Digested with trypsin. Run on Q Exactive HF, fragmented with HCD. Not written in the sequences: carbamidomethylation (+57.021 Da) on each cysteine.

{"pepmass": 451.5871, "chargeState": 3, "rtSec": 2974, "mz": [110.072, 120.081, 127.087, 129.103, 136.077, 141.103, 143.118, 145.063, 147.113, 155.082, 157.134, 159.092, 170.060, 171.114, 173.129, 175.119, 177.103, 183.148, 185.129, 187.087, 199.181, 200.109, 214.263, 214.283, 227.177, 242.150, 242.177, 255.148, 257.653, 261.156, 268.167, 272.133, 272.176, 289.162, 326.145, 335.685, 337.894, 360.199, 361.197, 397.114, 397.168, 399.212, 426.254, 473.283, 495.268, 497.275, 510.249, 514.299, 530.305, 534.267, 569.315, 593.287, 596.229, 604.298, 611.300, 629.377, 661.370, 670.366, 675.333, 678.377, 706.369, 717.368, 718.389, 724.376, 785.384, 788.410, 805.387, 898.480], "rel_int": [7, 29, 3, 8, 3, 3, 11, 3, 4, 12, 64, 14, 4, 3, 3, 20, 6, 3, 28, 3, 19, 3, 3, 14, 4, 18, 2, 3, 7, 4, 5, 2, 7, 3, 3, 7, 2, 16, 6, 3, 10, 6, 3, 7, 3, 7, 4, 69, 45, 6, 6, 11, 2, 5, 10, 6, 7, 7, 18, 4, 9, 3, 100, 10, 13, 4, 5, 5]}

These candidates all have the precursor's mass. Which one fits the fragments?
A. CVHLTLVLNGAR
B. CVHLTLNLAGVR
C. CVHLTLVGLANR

CVHLTLVGLANR, choice C. Matching the b and y ions to the spectrum gives 7 for A, 6 for B and 10 for C.

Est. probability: 0.99
Explained peaks:
y1 +R: 175.119
y2 +N: 289.162
y3 +A: 360.199
y4 +L: 473.283
y5 +G: 530.305
y6 +V: 629.377
b3 +CVH: 397.168
b4 +L: 510.249
b5 +T: 611.300
b6 +L: 724.376
y2-NH3: 272.133
b5-H2O: 593.287
b6-H2O: 706.369
GLA internal: 242.150
imm(H): 110.072